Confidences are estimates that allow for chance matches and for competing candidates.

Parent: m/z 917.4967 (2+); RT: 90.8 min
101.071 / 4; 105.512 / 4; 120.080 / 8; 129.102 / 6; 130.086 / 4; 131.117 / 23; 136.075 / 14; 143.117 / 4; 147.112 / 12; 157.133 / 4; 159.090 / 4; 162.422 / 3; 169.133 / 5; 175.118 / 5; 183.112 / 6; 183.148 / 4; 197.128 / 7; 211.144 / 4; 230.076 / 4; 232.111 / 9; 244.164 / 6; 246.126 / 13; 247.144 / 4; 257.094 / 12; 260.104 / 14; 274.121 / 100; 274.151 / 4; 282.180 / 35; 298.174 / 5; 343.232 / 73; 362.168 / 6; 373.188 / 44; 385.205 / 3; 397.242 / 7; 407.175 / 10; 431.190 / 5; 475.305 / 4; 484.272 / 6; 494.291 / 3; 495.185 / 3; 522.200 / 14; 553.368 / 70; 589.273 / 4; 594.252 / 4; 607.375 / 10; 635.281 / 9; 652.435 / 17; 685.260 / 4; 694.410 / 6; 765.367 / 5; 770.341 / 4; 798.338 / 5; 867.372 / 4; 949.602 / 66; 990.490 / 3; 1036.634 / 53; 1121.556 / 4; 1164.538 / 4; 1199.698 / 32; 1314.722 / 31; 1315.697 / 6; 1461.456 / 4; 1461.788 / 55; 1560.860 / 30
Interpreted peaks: {"immonium F": 120.08, "y1-18": 129.10, "y1-17": 130.09, "immonium Y": 136.08, "y1": 147.11, "internal VP-28": 169.13, "internal PI-28": 183.15, "internal VP": 197.13, "internal PI": 211.14, "internal C[+57.0215]V-28": 232.11, "a2": 246.13, "internal VF": 247.14, "internal C[+57.0215]V": 260.10, "b2": 274.12, "internal PTV": 298.17, "y3": 343.23, "internal VFD": 362.17, "b3": 373.19, "internal SPTV": 385.21, "internal PTVV": 397.24, "internal C[+57.0215]VF": 407.18, "y9(2+)": 475.31, "internal PTVVP": 494.29, "internal C[+57.0215]VFD": 522.20, "y5": 553.37, "internal PTVVPI": 607.38, "b5": 635.28, "y6": 652.44, "b6": 798.34, "b7-18": 867.37, "y9": 949.60, "y10": 1036.63, "b10-18": 1164.54, "y11": 1199.70, "y12": 1314.72, "y13": 1461.79, "y14": 1560.86}
Putative peptide: IC[+57.0215]VFDYSPTVVPIPVK
ID confidence: 99%
Modified residues: carbamidomethylation on C2; Calculated monoisotopic mass: 1832.9746 Da; Error: +2.3 ppm; Share of listed intensity explained: 81%; Cleavages seen: 10 of 15; Observed mass: 1832.979 Da; Order taken from the database: I1-C2, P8-V10, P12-I13, P14-V15

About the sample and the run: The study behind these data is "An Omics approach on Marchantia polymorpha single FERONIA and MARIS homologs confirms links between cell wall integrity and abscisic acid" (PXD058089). Sample organism: Marchantia polymorpha. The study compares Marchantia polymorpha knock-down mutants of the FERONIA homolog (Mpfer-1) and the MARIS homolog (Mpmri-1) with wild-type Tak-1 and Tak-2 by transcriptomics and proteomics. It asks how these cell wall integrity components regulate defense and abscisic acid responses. Experimental condition: run type: fraction series; material: thallus with rhizoids; pooled conditions: Tak-1, Tak-2, Mpfer-1, Mpmri-1; extract: strong cation exchange fractionation; fraction: SCX fraction 6. Digestion protease: trypsin. Acquired on Q Exactive Plus with HCD.